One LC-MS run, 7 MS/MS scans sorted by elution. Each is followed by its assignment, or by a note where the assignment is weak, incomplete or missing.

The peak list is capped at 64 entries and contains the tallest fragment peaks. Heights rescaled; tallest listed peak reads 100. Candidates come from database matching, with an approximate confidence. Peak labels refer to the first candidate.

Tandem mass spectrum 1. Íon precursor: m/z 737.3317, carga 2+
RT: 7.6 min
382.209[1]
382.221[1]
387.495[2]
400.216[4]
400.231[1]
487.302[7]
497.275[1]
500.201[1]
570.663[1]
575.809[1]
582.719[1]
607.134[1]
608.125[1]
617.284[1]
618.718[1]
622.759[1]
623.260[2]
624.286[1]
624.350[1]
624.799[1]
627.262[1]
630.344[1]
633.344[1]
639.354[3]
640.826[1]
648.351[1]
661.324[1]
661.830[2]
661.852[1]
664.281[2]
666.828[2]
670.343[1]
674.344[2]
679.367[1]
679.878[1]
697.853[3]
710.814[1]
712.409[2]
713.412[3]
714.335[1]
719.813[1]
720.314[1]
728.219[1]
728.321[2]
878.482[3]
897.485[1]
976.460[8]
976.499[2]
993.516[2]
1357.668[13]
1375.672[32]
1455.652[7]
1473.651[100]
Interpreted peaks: [(400.216, "b4-H3PO4"), (487.302, "y4"), (497.275, "b5-H3PO4"), (622.759, "y10++"), (623.260, "y10++ isotope"), (624.286, "y11-H3PO4++"), (664.281, "b6-H3PO4"), (712.409, "y6"), (728.321, "parent-H2O++"), (878.482, "y8-H3PO4"), (976.460, "y8"), (1473.651, "parent")]
Shortlist:
  KTST[Phospho]PS[Phospho]PQPSKR	medium
  KTS[Phospho]TPS[Phospho]PQPSKR	very low
The doubt is over which residue is modified.
From protein: Structural maintenance of chromosomes protein 5 (SMC5, Q8IY18)

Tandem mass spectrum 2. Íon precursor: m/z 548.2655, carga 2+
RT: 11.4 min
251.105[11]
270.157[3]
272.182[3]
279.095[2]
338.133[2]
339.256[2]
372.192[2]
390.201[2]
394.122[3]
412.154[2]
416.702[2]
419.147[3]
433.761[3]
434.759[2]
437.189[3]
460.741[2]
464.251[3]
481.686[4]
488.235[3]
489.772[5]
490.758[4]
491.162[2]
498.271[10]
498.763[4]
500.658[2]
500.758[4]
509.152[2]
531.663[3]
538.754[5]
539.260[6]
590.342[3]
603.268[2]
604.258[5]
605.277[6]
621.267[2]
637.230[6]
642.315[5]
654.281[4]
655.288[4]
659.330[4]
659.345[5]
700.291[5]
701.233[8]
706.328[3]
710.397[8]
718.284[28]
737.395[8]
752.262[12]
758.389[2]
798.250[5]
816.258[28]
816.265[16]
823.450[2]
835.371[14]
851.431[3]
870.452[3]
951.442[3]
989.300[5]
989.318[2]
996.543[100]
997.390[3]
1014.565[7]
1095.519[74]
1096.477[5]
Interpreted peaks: [(372.192, "y3-H2O"), (390.201, "y3"), (437.189, "b3"), (539.260, "parent-H2O++"), (605.277, "b5"), (642.315, "y6-NH3"), (659.330, "y6"), (706.328, "b6"), (737.395, "b7-H3PO4"), (835.371, "b7"), (851.431, "b8-H3PO4"), (1095.519, "parent")]
Shortlist:
  RLS[Phospho]PATENK	fairly high
From protein: Nuclear pore complex protein Nup93 (NUP93, Q8N1F7)

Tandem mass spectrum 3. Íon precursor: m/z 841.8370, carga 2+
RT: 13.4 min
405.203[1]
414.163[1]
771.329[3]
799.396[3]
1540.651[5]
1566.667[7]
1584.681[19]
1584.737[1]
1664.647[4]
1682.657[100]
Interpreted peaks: [(405.203, "y3"), (414.163, "b5-H3PO4"), (799.396, "y7"), (1682.657, "parent")]
Shortlist:
  AGDTS[Phospho]DQEGHSLEEK	low
  AGDT[Phospho]SDQEGHSLEEK	very low
The doubt is over which residue is modified.

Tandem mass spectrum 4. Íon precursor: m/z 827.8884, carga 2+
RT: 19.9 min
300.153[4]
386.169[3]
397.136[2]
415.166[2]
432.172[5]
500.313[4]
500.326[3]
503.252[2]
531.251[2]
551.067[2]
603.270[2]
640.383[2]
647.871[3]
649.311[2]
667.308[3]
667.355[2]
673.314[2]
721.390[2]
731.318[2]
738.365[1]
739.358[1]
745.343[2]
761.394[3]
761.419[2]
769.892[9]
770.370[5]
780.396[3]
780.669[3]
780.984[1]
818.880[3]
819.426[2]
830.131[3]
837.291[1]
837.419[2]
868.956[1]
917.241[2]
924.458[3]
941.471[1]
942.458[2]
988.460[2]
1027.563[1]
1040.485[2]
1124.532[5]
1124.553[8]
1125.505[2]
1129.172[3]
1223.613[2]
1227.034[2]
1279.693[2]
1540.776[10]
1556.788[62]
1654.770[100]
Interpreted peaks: [(649.311, "y5-H2O"), (667.308, "y5"), (731.318, "b7"), (818.880, "parent-H2O++"), (924.458, "y8"), (988.460, "b10"), (1124.553, "y10"), (1654.770, "parent")]
Shortlist:
  AENSESLGTVPEHER	low

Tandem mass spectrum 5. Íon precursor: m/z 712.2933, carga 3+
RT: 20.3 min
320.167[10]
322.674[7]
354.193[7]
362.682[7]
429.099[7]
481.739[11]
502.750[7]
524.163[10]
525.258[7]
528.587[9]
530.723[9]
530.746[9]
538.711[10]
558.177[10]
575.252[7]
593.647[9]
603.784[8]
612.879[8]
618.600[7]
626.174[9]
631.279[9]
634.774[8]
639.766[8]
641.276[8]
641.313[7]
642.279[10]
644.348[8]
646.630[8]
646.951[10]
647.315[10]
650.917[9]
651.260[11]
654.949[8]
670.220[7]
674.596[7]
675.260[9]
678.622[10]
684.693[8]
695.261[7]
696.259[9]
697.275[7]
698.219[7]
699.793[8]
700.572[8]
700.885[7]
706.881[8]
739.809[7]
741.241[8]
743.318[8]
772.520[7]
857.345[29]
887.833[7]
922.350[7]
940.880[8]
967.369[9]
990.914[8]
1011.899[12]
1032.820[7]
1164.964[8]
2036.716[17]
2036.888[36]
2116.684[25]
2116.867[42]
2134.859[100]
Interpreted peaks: [(320.167, "b6-H3PO4++"), (322.674, "y6-H3PO4++"), (481.739, "b9-H3PO4++"), (525.258, "b10-H3PO4++"), (530.723, "b9++"), (639.766, "b11++"), (641.276, "y5"), (644.348, "y6-H3PO4"), (650.917, "y16+++"), (651.260, "y11++"), (674.596, "y17+++"), (697.275, "b12++"), (699.793, "y12++"), (739.809, "y13-NH3++"), (857.345, "y7"), (967.369, "y16-NH3++"), (2134.859, "parent")]
Shortlist:
  IAC[Carbamidomethyl]KS[Phospho]PPPESMDTPT[Phospho]STR	very low
  IAC[Carbamidomethyl]KS[Phospho]PPPESMDTPTS[Phospho]TR	very low
  IAC[Carbamidomethyl]KS[Phospho]PPPESMDT[Phospho]PTSTR	very low
  IAC[Carbamidomethyl]KS[Phospho]PPPESMDTPTST[Phospho]R	very low
The doubt is over which residue is modified.
From protein: Proliferation marker protein Ki-67 (MKI67, P46013)

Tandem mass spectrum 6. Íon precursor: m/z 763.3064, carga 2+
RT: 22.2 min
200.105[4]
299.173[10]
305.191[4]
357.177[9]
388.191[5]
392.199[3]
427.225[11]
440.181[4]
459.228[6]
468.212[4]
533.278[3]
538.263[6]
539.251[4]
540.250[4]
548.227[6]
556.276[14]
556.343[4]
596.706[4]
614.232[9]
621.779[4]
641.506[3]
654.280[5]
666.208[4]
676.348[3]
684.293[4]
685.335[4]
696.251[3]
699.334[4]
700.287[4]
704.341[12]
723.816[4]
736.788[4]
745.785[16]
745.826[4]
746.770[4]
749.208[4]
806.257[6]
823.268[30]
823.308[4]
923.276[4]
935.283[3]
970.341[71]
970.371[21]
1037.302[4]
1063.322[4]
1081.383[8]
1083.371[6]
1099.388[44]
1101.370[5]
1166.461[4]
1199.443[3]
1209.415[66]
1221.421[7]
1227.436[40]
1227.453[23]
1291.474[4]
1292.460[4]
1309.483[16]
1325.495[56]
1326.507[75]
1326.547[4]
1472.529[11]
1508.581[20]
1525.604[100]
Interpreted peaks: [(200.105, "b2"), (299.173, "b3"), (357.177, "VQE internal"), (427.225, "b4"), (538.263, "b5-H2O"), (539.251, "b5-NH3"), (556.276, "b5"), (614.232, "y9++"), (685.335, "b6-H2O"), (806.257, "y6-NH3"), (823.268, "y6"), (970.341, "y7"), (1081.383, "y8-H2O"), (1099.388, "y8"), (1209.415, "y9-H2O"), (1221.421, "b9"), (1227.436, "y9"), (1309.483, "y10-NH3"), (1326.507, "y10"), (1525.604, "parent")]
Shortlist:
  AQVQEFC[Carbamidomethyl]DY[Phospho]GTK	high
From protein: N(6)-adenosine-methyltransferase catalytic subunit METTL3 (METTL3, Q86U44)

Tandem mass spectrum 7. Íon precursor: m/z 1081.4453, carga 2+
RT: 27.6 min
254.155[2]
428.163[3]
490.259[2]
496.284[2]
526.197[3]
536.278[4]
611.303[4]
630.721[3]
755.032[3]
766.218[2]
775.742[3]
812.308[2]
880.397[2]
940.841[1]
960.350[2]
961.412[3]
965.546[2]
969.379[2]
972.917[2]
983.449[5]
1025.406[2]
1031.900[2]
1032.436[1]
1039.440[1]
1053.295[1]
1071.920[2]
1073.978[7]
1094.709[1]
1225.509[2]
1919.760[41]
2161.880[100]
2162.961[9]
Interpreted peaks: [(496.284, "b5"), (536.278, "y4"), (611.303, "b6"), (880.397, "y7"), (1039.440, "b10"), (1919.760, "y16"), (2161.880, "parent")]
Shortlist:
  IEPGVDPDDTY[Phospho]NETPYEK	medium
  IEPGVDPDDTYNET[Phospho]PYEK	very low
  IEPGVDPDDT[Phospho]YNETPYEK	very low
The doubt is over which residue is modified.
From protein: Aminopeptidase B (RNPEP, Q9H4A4)

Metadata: Sample species: Homo sapiens. Experimental condition: strain: HEK293T; material: cell lysate; extract: TiO2 phosphopeptide enrichment. Protease for the digest: trypsin.